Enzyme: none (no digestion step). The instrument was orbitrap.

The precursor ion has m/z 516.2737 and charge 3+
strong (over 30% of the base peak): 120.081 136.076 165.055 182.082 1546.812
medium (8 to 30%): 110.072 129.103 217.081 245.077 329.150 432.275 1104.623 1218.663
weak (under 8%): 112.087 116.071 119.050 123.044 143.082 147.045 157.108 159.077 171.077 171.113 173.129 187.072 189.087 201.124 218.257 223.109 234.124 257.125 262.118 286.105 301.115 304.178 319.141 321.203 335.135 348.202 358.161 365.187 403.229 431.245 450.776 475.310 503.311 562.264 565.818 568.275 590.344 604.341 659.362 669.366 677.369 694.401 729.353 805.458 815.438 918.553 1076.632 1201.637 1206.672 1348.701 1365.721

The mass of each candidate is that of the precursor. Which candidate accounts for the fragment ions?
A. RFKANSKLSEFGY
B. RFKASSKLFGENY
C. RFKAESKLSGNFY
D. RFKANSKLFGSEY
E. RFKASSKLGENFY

E

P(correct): 99%
What each peak is:
R-NH3 immonium: 112.087
F immonium: 120.081
Y immonium: 136.076
internal AS: 159.077
internal LG: 171.113
y1: 182.082
internal GE: 187.072
internal NF-CO: 234.124
internal NF: 262.118
internal GEN: 301.115
b2: 304.178
y2: 329.150
b3: 432.275
b8-H2O++: 450.776
b4: 503.311
b5: 590.344
b6-H2O: 659.362
b6: 677.369
b8: 918.553
a10: 1076.632
b10: 1104.623
b11-NH3: 1201.637
b11: 1218.663
b12-NH3: 1348.701
b12: 1365.721
parent: 1546.812